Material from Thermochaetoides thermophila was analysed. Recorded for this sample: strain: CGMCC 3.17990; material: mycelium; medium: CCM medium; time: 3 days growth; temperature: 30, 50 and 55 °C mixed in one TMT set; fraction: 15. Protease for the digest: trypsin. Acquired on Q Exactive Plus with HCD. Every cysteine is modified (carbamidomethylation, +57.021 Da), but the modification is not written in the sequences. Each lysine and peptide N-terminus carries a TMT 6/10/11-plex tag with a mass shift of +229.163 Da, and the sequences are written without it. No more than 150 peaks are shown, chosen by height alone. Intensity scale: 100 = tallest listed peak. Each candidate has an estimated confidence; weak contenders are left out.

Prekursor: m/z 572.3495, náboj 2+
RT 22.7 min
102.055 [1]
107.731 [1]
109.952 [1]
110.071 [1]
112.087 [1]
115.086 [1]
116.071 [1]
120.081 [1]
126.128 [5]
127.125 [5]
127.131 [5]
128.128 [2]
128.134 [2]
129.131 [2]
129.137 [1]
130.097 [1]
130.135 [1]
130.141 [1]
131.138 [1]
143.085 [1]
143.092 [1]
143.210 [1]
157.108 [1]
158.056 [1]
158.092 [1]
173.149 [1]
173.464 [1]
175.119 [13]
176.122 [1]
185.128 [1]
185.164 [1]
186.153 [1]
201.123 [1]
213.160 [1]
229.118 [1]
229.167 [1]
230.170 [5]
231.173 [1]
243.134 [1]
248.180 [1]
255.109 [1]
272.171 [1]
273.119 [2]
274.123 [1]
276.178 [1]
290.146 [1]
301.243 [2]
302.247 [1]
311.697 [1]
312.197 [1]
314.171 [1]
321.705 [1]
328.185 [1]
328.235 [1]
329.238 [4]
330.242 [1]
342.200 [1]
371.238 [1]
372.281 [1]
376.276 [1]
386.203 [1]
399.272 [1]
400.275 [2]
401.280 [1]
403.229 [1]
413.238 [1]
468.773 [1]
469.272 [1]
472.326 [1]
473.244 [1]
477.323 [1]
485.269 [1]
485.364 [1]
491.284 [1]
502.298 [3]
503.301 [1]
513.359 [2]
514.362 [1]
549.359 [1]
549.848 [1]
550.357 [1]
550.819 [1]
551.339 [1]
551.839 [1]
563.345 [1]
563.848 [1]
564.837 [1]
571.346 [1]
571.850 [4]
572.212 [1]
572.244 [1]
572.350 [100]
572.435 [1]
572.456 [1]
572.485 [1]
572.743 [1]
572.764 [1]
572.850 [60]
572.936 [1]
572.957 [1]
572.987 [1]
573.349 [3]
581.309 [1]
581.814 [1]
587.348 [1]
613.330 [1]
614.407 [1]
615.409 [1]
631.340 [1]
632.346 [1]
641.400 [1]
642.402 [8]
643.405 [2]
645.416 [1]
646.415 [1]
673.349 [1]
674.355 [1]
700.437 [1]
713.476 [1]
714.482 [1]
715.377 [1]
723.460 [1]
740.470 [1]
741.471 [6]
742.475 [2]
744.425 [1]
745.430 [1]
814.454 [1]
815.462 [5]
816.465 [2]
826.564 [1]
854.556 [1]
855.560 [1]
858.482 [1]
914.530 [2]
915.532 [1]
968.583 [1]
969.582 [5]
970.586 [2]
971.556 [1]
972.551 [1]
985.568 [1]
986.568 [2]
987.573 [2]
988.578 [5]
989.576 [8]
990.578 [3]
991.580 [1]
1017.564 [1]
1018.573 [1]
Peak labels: 175.12: y1 +R, 290.15: y2 +D, 403.23: y3 +I, 502.30: y4 +V, 631.34: y5 +E, 744.43: y6 +L, 815.46: y7 +A, 329.24: b1 +V, 400.28: b2 +A, 513.36: b3 +L, 642.40: b4 +E, 741.47: b5 +V, 854.56: b6 +I, 969.58: b7 +D, 157.11: y1-H2O, 158.09: y1-NH3, 273.12: y2-NH3, 386.20: y3-NH3, 485.27: y4-NH3, 613.33: y5-H2O, 723.46: b5-H2O, 301.24: a1, 372.28: a2, 485.36: a3, 614.41: a4, 713.48: a5, 826.56: a6, 563.35: parent-H2O^2, 572.35: parent^2, 185.13: internal AL, 185.16: internal VI-CO, 201.12: internal EV-CO, 213.16: internal VI, 229.12: internal EV, 243.13: internal LE, 314.17: internal ALE, 328.19: internal VID, 342.20: internal LEV, 413.24: internal ALEV, 102.06: immonium E, 112.09: immonium R-NH3, 230.17: intact tag, 126.13: reporter ion, 127.13: reporter ion, 127.13: reporter ion, 128.13: reporter ion, 128.13: reporter ion, 129.13: reporter ion, 129.14: reporter ion, 130.14: reporter ion, 130.14: reporter ion, 131.14: reporter ion, 176.12: y1+i, 231.17: intact tag+i, 274.12: y2-NH3+i, 302.25: a1+i, 330.24: b1+i, 401.28: b2+i, 503.30: y4+i, 514.36: b3+i, 563.85: parent-H2O^2+i, 615.41: a4+i, 632.35: y5+i, 643.41: b4+i, 714.48: a5+i, 742.48: b5+i, 745.43: y6+i, 816.47: y7+i, 855.56: b6+i, 970.59: b7+i
ID: VALEVIDR
Posterior probability: 0.99
Mods: only the fixed ones; Elemental formula: C48[13C]4H91N12[15N]O15; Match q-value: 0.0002; Protein: Dehydrogenase-like protein (CTHT_0028640, G0S7S4); Location: 359-366; Organism: Chaetomium thermophilum; Measured neutral mass: 1142.684 Da; Stretches of unproven order: none
Apparently also in the isolation window: TDLDLALR [z=2] - 472.33: y4, 587.35: y5, 674.36: b4, 700.44: y6, 858.48: b6, 971.56: b7